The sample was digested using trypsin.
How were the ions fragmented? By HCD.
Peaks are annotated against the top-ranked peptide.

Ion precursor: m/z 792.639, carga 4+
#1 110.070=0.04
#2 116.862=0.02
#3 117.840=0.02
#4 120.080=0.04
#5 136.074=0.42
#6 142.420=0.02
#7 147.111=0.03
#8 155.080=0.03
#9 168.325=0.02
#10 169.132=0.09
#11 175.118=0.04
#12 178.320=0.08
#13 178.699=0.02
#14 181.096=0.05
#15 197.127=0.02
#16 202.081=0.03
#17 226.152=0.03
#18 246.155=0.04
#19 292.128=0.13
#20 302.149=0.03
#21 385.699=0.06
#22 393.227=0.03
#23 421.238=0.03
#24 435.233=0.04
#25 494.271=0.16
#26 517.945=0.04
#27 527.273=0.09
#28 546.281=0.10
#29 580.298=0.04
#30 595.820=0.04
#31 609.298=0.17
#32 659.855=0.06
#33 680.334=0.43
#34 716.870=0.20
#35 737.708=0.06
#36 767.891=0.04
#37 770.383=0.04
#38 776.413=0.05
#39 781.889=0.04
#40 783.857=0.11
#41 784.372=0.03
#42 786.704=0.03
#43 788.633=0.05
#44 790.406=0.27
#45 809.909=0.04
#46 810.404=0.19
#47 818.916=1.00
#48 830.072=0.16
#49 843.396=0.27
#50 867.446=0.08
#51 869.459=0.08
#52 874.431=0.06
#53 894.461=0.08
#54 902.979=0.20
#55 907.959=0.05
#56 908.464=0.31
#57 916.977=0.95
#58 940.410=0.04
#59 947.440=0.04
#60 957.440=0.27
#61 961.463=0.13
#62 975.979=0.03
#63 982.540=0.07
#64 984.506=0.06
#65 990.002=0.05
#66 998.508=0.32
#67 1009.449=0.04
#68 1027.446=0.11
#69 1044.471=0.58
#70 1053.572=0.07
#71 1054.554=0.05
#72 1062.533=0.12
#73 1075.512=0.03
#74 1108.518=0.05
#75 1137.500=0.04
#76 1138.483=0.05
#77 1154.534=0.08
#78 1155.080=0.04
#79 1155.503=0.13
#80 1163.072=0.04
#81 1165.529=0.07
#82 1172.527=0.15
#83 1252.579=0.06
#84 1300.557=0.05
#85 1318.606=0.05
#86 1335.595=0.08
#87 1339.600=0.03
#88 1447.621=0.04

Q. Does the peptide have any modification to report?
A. Negative.

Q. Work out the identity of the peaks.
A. 175.118 = y1 | 246.155 = y2 | 393.227 = y3 | 494.271 = y4 | 609.298 = y5 | 680.334 = y6 | 843.396 = y7 | 957.440 = y8 | 1044.471 = y9 | 1172.527 = y10 | 1335.595 = y11 | 770.383 = b8 | 385.699 = b8++ | 869.459 = b9 | 435.233 = b9++ | 982.540 = b10 | 1053.572 = b11 | 595.820 = b12++ | 659.855 = b13++ | 716.870 = b14++ | 790.406 = b15++ | 527.273 = b15+++ | 818.916 = b16++ | 546.281 = b16+++ | 867.446 = b17++ | 916.977 = b18++ | 998.508 = b19++ | 1062.533 = b20++ | 737.708 = b21+++ | 1163.072 = b22++ | 830.072 = b23+++ | 940.410 = y8-NH3 | 1027.446 = y9-NH3 | 1155.503 = y10-NH3 | 781.889 = b15-NH3++ | 809.909 = b16-H2O++ | 810.404 = b16-NH3++ | 908.464 = b18-NH3++ | 990.002 = b19-NH3++ | 155.080 = internal GP | 169.132 = internal PV-CO | 197.127 = internal PV | 202.081 = internal SN | 292.128 = internal YQ | 302.149 = internal FGP | 110.070 = H immonium | 120.080 = F immonium | 136.074 = Y immonium

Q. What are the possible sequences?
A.
- QRGSGVNAVLAHQNFGPVYQSNYADTFAR, very high

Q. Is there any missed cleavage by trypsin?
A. Missed after R2; count 1.